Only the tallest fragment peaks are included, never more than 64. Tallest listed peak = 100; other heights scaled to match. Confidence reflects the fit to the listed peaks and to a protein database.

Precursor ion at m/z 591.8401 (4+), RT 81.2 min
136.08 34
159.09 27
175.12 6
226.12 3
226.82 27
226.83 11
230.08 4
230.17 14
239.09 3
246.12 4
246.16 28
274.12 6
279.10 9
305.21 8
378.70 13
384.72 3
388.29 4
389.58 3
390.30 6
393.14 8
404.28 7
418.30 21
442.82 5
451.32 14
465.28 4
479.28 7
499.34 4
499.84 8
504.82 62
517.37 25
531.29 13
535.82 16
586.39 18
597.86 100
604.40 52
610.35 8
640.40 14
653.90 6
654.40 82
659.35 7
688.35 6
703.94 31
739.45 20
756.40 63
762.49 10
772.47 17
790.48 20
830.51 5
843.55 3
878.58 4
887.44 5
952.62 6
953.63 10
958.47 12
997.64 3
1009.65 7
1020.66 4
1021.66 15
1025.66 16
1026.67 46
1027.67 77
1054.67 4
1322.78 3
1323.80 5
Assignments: {"175.12": "y1 +R", "246.16": "y2 +A", "531.29": "y5 +GLD", "659.35": "y6 +Q", "756.40": "y7 +P", "378.70": "y7 2+", "887.44": "y8 +M", "958.47": "y9 +A", "404.28": "b1 +[+304.2071]-V", "504.82": "b4 2+ +K[+304.2071]GD", "597.86": "b5 2+ +W", "654.40": "b6 2+ +L", "703.94": "b7 2+ +V", "739.45": "b8 2+ +A", "226.12": "int. PQ", "159.09": "Imm-W", "305.21": "cleaved tag"}
Candidates:
#1 [+304.2071]-VK[+304.2071]GDWLVAMPQGLDAR (0.99)
Modified residues: a TMTpro tag on the N-terminus and a TMTpro tag on K2 | Molecular formula: C94[13C]14H176N24[15N]4O28S | Calculated mass: 2363.3281 Da | Matched intensity: 45% | Neutral mass: 2363.331 Da

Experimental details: enzyme=trypsin. Spectra were acquired on Orbitrap Fusion Lumos.